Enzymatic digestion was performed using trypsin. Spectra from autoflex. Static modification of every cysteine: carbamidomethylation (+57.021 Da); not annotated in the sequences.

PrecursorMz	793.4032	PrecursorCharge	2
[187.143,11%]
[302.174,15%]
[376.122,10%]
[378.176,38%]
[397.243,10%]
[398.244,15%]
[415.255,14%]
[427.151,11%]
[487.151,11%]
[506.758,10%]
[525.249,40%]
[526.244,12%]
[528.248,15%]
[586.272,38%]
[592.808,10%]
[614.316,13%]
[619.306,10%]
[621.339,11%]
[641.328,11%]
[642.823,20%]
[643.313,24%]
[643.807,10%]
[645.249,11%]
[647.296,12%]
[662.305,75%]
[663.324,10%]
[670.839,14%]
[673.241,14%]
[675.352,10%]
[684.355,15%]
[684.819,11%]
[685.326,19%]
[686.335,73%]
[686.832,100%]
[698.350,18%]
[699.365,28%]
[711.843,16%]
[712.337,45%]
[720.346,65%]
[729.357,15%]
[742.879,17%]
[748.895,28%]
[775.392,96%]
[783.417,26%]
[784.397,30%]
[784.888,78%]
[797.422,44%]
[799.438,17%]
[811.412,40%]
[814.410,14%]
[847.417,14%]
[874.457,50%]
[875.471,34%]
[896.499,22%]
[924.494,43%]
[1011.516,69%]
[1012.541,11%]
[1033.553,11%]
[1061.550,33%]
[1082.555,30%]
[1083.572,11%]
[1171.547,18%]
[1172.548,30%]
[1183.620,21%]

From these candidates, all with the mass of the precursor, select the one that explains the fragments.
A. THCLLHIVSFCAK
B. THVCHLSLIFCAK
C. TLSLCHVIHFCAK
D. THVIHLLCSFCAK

Selected: C, TLSLCHVIHFCAK. Series b and y, matched ions: 7 for A, 6 for B, 19 for C and 6 for D.

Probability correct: 0.99
Fragment assignments:
  686.832 y11++ isotope
  775.392 y6
  784.888 precursor-NH3++
  662.305 y5
  686.335 y11++
  1011.516 y8
  720.346 b12++
  874.457 y7
  712.337 b6
  924.494 b8
  525.249 y4
  811.412 b7
  586.272 y9++
  378.176 y3
  1061.550 b9
  784.397 precursor-H2O++
  783.417 a7
  896.499 a8
  642.823 y10++
  1171.547 y9
  742.879 y12++
  302.174 b3
  415.255 b4
  187.143 a2
  1033.553 a9
  684.819 b11++
  397.243 b4-H2O